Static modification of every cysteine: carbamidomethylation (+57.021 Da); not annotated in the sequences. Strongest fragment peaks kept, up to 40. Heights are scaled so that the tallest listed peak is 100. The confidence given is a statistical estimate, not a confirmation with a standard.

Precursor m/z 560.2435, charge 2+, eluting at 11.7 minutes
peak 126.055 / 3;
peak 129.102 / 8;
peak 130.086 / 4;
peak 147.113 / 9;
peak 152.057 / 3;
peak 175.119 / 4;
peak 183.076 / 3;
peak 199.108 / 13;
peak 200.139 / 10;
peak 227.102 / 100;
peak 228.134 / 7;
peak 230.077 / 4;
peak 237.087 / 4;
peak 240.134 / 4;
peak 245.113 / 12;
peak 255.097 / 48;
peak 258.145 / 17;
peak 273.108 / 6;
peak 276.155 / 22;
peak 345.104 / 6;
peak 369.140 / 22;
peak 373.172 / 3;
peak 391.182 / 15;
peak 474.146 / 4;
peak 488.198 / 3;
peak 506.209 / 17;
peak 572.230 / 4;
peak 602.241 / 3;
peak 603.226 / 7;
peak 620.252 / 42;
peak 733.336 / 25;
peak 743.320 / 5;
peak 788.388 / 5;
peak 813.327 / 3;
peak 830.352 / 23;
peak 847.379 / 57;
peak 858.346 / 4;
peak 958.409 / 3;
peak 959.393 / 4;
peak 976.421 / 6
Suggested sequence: (+42.01)-TENLNDDEK
Assignment confidence: confident
Mods: acetylation on the N-terminus | Elemental formula: C44H70N12O22 | Precursor error: -0.3 ppm | Explained intensity: 71% | Protein: Plastin-2 (LCP1, P13796) | Organism: Homo sapiens | Measured neutral mass: 1118.472 Da
Peak labels: y1 at 147.113, y2 at 276.155, y3 at 391.182, y4 at 506.209, y5 at 620.252, y6 at 733.336, y7 at 847.379, y8 at 976.421, b2 at 273.108, y1-H2O at 129.102, y1-NH3 at 130.086, y2-H2O at 258.145, y3-H2O at 373.172, y4-H2O at 488.198, y5-H2O at 602.241, y5-NH3 at 603.226, y7-NH3 at 830.352, y8-H2O at 958.409, y8-NH3 at 959.393, b2-H2O at 255.097, b3-H2O at 369.140, a2 at 245.113, int NL-CO at 200.139, int NL at 228.134, int ND at 230.077, int NDD at 345.104, int NDDE at 474.146

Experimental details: The origin of the sample is Homo sapiens. Sample details: clinical group: histologically normal; time: adult; material: monocytes; extract: basic reversed-phase peptide fractionation; method: basic reversed-phase fractionation, LTQ Orbitrap Elite; fraction: 19. The enzyme used for digestion was trypsin. How were the ions fragmented? By HCD.